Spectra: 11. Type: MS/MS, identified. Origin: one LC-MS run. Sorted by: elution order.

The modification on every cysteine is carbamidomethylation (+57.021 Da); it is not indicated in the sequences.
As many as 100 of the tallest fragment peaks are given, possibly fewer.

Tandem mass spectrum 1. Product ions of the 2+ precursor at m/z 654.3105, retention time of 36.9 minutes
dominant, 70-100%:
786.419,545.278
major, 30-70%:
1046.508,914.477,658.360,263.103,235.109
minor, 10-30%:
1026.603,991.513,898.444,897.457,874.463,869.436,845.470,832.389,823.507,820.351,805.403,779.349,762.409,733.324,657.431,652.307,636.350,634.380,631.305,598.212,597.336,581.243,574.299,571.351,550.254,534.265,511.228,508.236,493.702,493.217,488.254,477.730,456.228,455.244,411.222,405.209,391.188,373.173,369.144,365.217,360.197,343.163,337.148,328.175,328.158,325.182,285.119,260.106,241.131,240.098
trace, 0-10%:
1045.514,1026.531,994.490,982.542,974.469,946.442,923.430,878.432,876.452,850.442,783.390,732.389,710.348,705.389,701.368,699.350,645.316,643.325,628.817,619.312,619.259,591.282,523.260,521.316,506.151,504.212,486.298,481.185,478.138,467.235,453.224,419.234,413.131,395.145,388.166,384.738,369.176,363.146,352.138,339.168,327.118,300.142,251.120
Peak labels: a(2) 235.11, b(2) 263.10, y(3) 360.20, MQQ internal 388.17, y(4) 488.25, y(9)²⁺ 523.26, y(5) 545.28, y(6) 658.36, y(7) 786.42, y(8)-NH3 897.46, y(8) 914.48, y(9) 1045.51
Ranking:
#1 DFMQQIGQGQR - very strong
Mods: none
Formula: C54H86N18O18S
Calculated monoisotopic mass: 1306.6088 Da
Cleavages seen: 7 of 10

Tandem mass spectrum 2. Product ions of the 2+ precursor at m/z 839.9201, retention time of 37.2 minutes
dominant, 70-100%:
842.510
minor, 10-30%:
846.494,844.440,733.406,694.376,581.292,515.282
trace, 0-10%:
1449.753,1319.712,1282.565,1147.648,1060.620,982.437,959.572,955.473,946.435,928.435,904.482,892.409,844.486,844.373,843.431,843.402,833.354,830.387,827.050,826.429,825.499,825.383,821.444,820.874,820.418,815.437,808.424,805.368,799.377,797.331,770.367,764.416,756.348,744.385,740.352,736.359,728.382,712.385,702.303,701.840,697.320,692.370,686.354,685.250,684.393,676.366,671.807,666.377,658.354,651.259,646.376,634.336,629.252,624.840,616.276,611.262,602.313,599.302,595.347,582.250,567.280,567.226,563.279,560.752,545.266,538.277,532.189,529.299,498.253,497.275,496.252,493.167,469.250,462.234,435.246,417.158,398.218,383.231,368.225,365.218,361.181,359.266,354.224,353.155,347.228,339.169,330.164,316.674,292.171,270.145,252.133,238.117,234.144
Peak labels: y(2) 234.14, y(3) 347.23, b(4) 417.16, b(5) 532.19, y(6) 646.38, y(7) 733.41, b(8) 833.35, y(8) 846.49, b(9)-H2O 928.44, b(9) 946.44, y(9) 959.57, y(10) 1060.62, y(11) 1147.65, y(13) 1319.71
Ranking:
#1 TEEGDSTLLSPTTISK - strong
Mods: none
Formula: C70H119N17O30
Calculated monoisotopic mass: 1677.8309 Da
Cleavages seen: 10 of 15

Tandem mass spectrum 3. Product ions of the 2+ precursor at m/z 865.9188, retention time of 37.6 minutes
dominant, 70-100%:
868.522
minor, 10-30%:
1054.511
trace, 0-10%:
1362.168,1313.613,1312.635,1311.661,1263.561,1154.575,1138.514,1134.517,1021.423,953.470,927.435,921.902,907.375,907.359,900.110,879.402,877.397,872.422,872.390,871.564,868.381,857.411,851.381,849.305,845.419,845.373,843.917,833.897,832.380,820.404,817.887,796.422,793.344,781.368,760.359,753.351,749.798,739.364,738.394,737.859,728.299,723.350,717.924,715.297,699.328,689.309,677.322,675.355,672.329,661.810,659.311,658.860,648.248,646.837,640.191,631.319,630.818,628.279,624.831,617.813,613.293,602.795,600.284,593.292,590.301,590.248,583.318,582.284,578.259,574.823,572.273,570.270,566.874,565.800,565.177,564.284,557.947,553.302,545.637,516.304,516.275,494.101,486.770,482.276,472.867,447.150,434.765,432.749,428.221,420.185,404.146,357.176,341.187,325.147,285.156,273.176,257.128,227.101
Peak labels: b(3) 257.13, b(4) 420.19, y(5)-H2O 572.27, b(6) 578.26, y(5) 590.30, b(7)-H2O 659.31, b(7) 677.32, y(13)²⁺ 737.86, y(6) 753.35, b(8)-H2O 760.36, prec-NH3²⁺ 857.41, y(8) 953.47, y(9) 1054.51, y(12) 1311.66
Ranking:
#1 AGQYGTVTSLYTEANR - strong
Mods: none
Formula: C74H115N21O27
Calculated monoisotopic mass: 1729.8271 Da
Cleavages seen: 7 of 15

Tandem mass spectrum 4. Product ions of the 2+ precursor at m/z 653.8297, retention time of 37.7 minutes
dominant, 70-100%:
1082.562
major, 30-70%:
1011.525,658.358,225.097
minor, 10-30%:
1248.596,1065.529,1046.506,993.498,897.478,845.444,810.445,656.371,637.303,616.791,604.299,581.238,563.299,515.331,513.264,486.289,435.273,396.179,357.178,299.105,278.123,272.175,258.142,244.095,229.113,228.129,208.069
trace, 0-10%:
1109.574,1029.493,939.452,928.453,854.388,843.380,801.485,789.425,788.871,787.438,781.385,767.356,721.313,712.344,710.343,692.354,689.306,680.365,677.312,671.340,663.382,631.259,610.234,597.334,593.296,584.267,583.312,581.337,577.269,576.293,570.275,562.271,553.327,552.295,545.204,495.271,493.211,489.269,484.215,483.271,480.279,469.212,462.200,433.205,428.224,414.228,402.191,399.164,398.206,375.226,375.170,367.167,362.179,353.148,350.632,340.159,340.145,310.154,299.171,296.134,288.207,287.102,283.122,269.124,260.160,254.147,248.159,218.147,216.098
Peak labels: b(2) 225.10, b(3)-H2O 278.12, y(2) 288.21, b(3) 296.13, y(3) 435.27, VEFL internal 489.27, y(5) 663.38, y(6) 810.45, b(8)-H2O 854.39, y(7) 897.48, y(8)-H2O 993.50, y(8) 1011.53, y(9)-NH3 1065.53, y(9) 1082.56
Ranking:
#1 SHANSFVEFLR - very strong
Mods: none
Formula: C59H87N17O17
Calculated monoisotopic mass: 1305.6466 Da
Cleavages seen: 7 of 10

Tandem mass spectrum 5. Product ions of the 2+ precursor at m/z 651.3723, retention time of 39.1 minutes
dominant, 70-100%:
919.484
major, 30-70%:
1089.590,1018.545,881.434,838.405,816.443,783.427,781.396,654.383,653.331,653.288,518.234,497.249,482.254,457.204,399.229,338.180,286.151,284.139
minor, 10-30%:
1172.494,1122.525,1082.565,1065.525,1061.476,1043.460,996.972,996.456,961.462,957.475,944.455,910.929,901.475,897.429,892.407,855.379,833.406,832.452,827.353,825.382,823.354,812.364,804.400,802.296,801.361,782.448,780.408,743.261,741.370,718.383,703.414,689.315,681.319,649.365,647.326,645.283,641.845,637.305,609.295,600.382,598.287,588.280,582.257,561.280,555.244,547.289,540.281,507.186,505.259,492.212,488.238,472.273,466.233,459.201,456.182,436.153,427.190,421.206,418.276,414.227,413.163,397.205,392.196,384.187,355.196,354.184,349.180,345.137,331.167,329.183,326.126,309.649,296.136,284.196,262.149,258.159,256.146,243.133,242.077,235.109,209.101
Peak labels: y(2) 262.15, b(3) 284.20, y(3)-H2O 331.17, y(3) 349.18, y(6) 703.41, y(7) 832.45, y(8)-H2O 901.48, y(8) 919.48, y(9) 1018.55, y(10) 1089.59
Ranking:
#1 LVAVSEQILSSR - strong
Mods: none
Formula: C56H100N16O19
Calculated monoisotopic mass: 1300.7351 Da
Cleavages seen: 7 of 11

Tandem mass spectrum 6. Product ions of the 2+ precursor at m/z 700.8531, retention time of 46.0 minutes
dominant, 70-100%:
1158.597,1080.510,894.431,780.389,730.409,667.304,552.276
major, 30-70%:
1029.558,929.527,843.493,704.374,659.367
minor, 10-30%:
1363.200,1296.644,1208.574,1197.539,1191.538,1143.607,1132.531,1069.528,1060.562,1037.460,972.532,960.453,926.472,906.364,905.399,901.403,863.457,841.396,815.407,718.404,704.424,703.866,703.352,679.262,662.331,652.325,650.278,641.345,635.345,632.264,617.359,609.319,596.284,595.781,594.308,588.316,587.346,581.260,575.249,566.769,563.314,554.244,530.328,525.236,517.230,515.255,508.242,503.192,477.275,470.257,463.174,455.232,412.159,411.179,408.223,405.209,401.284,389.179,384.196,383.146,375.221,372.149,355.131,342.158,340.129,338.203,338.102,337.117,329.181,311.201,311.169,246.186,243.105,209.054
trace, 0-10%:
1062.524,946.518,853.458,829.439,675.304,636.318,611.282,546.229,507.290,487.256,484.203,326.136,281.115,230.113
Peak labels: b(2) 243.11, b(3)-NH3 355.13, b(3) 372.15, y(3) 401.28, y(4) 530.33, y(5) 659.37, y(6) 730.41, y(7) 843.49, y(8) 972.53, y(9) 1029.56, y(10) 1158.60, b(11)-H2O 1208.57
Ranking:
#1 NQEGELAEELLR - very strong
Mods: none
Formula: C58H97N17O23
Calculated monoisotopic mass: 1399.6943 Da
Cleavages seen: 8 of 11
Probably co-isolated: TLNNQFASFIDK/2 at m/z 699.35, with b(3) 329.18, y(3) 375.22, y(5) 609.32, y(9) 1069.53

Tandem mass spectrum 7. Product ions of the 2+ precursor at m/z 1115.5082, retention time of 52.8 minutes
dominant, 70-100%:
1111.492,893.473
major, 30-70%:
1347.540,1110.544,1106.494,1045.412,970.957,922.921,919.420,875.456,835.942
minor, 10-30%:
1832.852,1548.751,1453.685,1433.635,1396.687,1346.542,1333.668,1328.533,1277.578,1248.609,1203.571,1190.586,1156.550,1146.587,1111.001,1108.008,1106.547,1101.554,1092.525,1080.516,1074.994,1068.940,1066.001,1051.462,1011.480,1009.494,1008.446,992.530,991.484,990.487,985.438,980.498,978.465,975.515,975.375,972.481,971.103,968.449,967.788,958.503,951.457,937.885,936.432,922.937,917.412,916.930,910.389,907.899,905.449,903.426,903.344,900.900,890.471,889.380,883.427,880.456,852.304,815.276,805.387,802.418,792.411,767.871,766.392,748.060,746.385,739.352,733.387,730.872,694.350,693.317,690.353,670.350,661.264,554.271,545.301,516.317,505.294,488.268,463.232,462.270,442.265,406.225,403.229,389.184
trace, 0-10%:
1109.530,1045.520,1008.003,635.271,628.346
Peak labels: y(5) 545.30, y(6)-H2O 628.35, b(6) 661.26, y(7) 733.39, y(8) 880.46, b(8) 889.38, y(9)-H2O 991.48, y(9) 1009.49, y(10) 1080.52, prec-H2O²⁺ 1106.49
Ranking:
#1 LDSSEEIDNFAEFSTPSSVR - strong
Mods: none
Formula: C95H144N24O38
Calculated monoisotopic mass: 2229.0073 Da
Cleavages seen: 7 of 19

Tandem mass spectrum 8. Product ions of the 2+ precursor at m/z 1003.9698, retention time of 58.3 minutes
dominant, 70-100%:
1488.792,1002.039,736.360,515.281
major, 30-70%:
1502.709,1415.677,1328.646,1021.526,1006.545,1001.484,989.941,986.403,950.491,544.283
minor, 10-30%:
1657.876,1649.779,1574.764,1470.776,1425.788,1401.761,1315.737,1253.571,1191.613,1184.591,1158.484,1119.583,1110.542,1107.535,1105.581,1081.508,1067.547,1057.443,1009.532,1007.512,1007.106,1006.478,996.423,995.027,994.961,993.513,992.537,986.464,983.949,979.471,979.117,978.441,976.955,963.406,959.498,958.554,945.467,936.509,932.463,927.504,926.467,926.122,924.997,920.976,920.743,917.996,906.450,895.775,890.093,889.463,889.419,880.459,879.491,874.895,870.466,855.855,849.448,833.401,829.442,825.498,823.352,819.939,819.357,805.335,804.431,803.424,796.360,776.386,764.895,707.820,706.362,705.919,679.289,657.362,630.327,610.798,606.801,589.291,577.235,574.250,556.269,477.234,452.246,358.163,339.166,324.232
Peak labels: b(3) 358.16, b(5)-H2O 574.25, y(5) 589.29, b(6) 679.29, y(6) 736.36, b(8)-H2O 805.34, b(8) 823.35, y(7) 849.45, y(8) 950.49, b(9) 986.40, prec-H2O²⁺ 994.96, y(9) 1021.53, b(10) 1057.44, b(11) 1158.48, y(10) 1184.59, b(12)-H2O 1253.57, y(12) 1328.65, y(13) 1415.68, y(14) 1502.71, y(15) 1649.78
Ranking:
#1 IEDFSSGSYATIFGDEIR - very strong
Mods: none
Formula: C89H131N21O32
Calculated monoisotopic mass: 2005.9269 Da
Cleavages seen: 10 of 17

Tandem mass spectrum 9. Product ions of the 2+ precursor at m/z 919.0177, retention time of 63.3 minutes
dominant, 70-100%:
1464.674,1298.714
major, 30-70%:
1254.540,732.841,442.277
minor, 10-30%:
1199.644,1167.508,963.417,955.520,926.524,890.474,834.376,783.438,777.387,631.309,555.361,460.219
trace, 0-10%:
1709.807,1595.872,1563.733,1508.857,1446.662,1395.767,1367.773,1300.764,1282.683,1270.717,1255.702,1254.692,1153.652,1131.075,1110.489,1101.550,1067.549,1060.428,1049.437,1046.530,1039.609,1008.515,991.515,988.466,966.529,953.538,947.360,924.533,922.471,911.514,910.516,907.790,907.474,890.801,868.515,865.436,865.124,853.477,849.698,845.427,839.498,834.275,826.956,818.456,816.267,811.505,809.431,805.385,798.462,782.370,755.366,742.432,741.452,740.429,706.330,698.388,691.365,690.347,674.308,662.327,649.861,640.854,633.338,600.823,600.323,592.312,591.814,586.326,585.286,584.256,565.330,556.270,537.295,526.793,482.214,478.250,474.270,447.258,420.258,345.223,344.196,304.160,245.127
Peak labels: y(3) 345.22, y(4) 442.28, y(5) 555.36, b(6)-H2O 565.33, y(6) 741.45, y(14)²⁺ 783.44, y(7) 798.46, y(15)-NH3²⁺ 818.46, y(15)²⁺ 826.96, y(16)-H2O²⁺ 853.48, prec-NH3²⁺ 910.52, b(9) 911.51, y(8) 926.52, y(9) 1039.61, y(10) 1153.65, y(11) 1254.69, y(11) iso1 1255.70, b(12) 1282.68, y(12) 1367.77, b(13) 1395.77
Ranking:
#1 IASPTITNIQGWLPGLR - very strong
Mods: none
Formula: C84H137N23O23
Calculated monoisotopic mass: 1836.0258 Da
Cleavages seen: 12 of 16

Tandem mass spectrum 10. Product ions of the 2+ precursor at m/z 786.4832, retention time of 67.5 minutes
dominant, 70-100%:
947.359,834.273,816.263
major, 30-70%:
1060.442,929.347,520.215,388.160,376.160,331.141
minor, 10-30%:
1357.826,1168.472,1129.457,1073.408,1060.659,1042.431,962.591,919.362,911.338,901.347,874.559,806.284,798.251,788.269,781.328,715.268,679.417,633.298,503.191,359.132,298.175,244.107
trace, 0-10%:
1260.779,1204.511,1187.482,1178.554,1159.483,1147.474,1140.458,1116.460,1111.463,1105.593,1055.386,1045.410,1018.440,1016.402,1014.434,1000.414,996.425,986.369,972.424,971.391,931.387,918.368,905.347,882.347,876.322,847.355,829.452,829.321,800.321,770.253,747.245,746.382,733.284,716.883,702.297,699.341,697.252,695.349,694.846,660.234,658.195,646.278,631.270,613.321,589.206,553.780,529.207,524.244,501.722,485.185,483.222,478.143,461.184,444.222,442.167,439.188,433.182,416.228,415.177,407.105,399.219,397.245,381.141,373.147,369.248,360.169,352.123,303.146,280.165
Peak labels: b(4) 399.22, y(13)²⁺ 679.42, y(8) 874.56, y(10) 1060.66, y(12) 1260.78, y(13) 1357.83
Ranking:
#1 LTPSLVSTTLLSLVK - strong
Mods: none
Formula: C72H130N16O22
Calculated monoisotopic mass: 1570.9546 Da
Cleavages seen: 5 of 14

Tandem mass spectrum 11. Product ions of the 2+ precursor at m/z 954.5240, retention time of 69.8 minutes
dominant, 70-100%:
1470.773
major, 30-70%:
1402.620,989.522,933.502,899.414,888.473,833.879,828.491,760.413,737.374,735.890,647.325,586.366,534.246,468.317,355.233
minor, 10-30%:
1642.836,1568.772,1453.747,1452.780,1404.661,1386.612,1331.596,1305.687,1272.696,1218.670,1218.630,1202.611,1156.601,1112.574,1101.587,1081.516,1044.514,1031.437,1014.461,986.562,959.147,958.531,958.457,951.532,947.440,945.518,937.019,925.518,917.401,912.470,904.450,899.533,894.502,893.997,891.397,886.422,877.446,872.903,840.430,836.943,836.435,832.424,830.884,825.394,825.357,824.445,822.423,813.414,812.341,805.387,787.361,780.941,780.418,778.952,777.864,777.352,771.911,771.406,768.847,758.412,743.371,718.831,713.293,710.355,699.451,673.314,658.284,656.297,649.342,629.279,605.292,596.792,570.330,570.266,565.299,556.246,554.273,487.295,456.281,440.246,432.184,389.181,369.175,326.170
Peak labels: b(3)-NH3 326.17, b(4) 456.28, y(5) 565.30, y(9) 933.50, prec-H2O²⁺ 945.52, b(9)-NH3 958.53, y(12) 1218.67, y(14) 1452.78
Ranking:
#1 QTLLFSATLPSALAEFAK - strong
Mods: none
Formula: C89H142N20O26
Calculated monoisotopic mass: 1907.0404 Da
Cleavages seen: 4 of 17

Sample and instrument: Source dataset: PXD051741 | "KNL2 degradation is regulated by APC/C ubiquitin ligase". Taxon: Arabidopsis thaliana. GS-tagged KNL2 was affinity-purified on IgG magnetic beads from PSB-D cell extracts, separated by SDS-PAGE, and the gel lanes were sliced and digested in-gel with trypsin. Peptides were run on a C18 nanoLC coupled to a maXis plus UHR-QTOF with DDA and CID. Sample details: extract: IgG bead affinity purification, in-gel tryptic digest. The peptides result from digestion with trypsin. Run on maXis.